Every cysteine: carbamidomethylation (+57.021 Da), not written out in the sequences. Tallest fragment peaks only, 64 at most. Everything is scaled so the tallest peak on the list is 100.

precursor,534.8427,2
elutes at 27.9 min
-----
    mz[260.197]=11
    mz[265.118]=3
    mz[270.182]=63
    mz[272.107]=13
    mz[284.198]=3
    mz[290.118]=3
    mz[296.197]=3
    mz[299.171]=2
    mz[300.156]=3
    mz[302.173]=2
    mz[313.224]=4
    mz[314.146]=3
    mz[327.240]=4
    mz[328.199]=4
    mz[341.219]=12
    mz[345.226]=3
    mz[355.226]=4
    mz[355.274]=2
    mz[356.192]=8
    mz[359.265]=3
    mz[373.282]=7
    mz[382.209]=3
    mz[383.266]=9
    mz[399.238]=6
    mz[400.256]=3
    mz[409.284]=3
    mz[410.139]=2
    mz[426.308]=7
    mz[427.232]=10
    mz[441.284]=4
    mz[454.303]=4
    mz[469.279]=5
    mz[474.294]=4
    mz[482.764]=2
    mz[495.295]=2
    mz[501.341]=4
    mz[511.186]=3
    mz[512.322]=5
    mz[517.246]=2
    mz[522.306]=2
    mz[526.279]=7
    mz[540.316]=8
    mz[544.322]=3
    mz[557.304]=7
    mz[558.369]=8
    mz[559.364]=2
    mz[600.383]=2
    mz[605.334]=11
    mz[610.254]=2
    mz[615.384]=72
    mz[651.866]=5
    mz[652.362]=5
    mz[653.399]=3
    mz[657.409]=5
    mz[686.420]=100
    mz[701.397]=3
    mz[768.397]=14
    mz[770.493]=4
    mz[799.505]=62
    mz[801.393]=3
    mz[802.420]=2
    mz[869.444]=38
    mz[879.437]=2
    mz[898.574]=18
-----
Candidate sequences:
* GIVLAGGGALLK 99%
Elemental formula: C49H89N13O13 | Precursor mass error: +0.5 ppm | Intensity explained: 60% | Protein's organism: Myxococcus xanthus | Neutral mass: 1067.671 Da
Labelled peaks: 260.197 y2; 373.282 y3; 501.341 y5; 615.384 y7; 686.420 y8; 799.505 y9; 400.256 y9(2+); 898.574 y10; 270.182 b3; 383.266 b4; 454.303 b5; 355.274 y3-18; 426.308 y4-18; 284.198 int(VLA); 299.171 int(LAGG); 341.219 int(VLAG)
Likely interfering peptide: SLTYMDVLK/2 at m/z 535.28, with 302.173 b3; 359.265 y3; 474.294 y4; 605.334 y5; 768.397 y6; 869.444 y7

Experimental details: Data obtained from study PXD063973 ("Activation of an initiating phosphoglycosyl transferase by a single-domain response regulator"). Species of origin: Myxococcus xanthus DK 1622. Protein cleavage by trypsin. Instrument: Orbitrap Exploris 480; fragmentation: HCD.